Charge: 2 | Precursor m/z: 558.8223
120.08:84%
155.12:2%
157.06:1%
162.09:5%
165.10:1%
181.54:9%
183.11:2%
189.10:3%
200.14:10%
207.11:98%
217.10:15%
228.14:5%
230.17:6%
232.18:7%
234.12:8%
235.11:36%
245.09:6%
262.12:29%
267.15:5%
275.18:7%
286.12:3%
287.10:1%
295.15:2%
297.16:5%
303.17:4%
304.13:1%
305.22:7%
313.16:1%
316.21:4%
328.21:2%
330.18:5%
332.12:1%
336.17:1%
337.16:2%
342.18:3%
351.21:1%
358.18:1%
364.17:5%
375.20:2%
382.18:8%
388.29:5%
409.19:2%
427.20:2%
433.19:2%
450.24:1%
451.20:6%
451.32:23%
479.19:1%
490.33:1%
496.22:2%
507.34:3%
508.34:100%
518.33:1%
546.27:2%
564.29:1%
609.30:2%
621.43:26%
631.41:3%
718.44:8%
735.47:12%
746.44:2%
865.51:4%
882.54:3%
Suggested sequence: SFFNLGK[+304.2071]
Confidence in the match: 95%
Error: +0.1 ppm | Intensity explained: 81% | Cleavages seen: 5 of 6 | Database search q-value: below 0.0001 | Protein match: Rho GTPase-activating protein 32 (Arhgap32, Q811P8) | Location: 662-668 | Observed mass: 1115.630 Da | Stretches of unproven order: S1-F2
Fragment ions: 451.32 (y1), 508.34 (y2), 621.43 (y3), 735.47 (y4), 882.54 (y5), 235.11 (b2), 382.18 (b3), 496.22 (b4), 609.30 (b5), 490.33 (y2-H2O), 718.44 (y4-NH3), 865.51 (y5-NH3), 217.10 (b2-H2O), 364.17 (b3-H2O), 479.19 (b4-NH3), 207.11 (a2), 200.14 (internal NL-CO), 228.14 (internal NL), 234.12 (internal FN-CO), 262.12 (internal FN), 267.15 (internal FF-CO), 295.15 (internal FF), 375.20 (internal FNL), 409.19 (internal FFN), 120.08 (imm. F), 305.22 (intact tag)

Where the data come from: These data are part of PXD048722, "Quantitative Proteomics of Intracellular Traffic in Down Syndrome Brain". The origin of the sample is Mus musculus. The study asks whether chronic fluoxetine treatment in young adulthood changes the synaptic proteome of the cerebral cortex in the Ts65Dn Down syndrome mouse model compared with euploid littermates. Male trisomic and euploid mice received fluoxetine or water from 28 to 88 days of age (4 per group), and synaptic fractions were compared by multiplexed quantitative proteomics. Experimental condition: strain: Ts65Dn x B6C3F1 offspring; material: cerebral cortex synaptic fraction; extract: Triton-insoluble synaptic fraction. Cleaved with trypsin. Acquired on Orbitrap Fusion.